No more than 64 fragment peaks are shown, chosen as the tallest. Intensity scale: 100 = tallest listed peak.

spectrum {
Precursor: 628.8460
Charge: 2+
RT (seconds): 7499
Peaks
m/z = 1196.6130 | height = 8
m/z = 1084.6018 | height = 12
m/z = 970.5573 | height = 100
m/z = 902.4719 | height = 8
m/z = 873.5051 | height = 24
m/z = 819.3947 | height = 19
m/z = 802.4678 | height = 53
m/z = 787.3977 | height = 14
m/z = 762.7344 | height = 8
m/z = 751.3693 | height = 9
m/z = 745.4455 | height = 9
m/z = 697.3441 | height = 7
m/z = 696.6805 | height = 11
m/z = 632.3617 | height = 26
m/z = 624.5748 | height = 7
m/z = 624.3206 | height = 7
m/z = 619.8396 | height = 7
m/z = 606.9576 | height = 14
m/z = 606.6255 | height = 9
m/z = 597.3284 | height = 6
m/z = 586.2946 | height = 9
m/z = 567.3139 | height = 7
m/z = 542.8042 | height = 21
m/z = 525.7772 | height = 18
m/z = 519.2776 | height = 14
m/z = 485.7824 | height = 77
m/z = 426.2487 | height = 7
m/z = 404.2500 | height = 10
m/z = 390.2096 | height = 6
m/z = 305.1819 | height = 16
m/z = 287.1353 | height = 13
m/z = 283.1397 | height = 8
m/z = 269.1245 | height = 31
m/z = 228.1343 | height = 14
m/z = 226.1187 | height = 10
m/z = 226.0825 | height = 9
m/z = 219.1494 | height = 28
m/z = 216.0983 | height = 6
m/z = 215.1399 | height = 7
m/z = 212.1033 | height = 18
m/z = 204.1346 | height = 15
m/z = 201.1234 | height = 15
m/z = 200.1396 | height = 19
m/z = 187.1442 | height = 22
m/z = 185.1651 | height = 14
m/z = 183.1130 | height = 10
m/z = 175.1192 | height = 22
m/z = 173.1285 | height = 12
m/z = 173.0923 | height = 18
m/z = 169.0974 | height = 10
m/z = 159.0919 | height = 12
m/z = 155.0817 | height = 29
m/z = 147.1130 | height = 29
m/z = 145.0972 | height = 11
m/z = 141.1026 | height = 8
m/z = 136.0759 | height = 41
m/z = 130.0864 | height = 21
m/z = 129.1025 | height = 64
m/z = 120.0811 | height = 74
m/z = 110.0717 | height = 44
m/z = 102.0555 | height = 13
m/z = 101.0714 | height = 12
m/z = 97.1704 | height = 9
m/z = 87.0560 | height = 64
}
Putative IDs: {"ATNPAGLLDVTGK": "99%"}
Precursor error: +0.2 ppm
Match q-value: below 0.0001
Fragment ions: y1 (147.1130), y2 (204.1346), y3 (305.1819), y4 (404.2500), y5 (519.2776), y6 (632.3617), y7 (745.4455), y8 (802.4678), y9 (873.5051), y10 (970.5573), y10++ (485.7824), y11 (1084.6018), y11++ (542.8042), b2 (173.0923), b3 (287.1353), y1-H2O (129.1025), y1-NH3 (130.0864), b2-H2O (155.0817), b3-H2O (269.1245), a2 (145.0972), precursor-H2O++ (619.8396), internal PA-CO (141.1026), internal PA (169.0974), internal VT-CO (173.1285), internal VT-H2O (183.1130), internal VT (201.1234), internal NP (212.1033), internal TN (216.0983), internal PAG (226.1187), internal NPA (283.1397), internal PAGLLD (567.3139), imm(N) (87.0560)

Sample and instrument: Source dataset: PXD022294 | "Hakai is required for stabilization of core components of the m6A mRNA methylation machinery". The biological material was derived from Drosophila melanogaster. The sample: strain: S2R+; material: cells; genotype: control knockdown (lacZ dsRNA). Protease used: trypsin. Instrument: Q Exactive Plus; fragmentation: HCD.